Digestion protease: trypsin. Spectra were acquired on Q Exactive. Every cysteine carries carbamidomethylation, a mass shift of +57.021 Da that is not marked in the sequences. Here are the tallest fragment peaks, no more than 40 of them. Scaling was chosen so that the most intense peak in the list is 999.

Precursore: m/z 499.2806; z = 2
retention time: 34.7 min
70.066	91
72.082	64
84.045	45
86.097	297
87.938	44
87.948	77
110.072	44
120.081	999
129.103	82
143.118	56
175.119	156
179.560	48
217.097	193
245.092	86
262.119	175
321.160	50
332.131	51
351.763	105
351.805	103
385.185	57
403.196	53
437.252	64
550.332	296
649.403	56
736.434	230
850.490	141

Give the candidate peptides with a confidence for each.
{"FNSVLVYR": "99%"}

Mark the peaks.
imm F: 120.081
imm L/I: 86.097
y4: 550.332
y6: 736.434
b2: 262.119
y1: 175.119
y7: 850.490
b2-NH3: 245.092
y3: 437.252
imm V: 72.082
y5: 649.403
a3: 321.160

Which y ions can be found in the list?
y1, y3, y4, y5, y6 and y7.

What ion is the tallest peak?
m/z 120.081 represents imm F, namely the immonium ion of phenylalanine.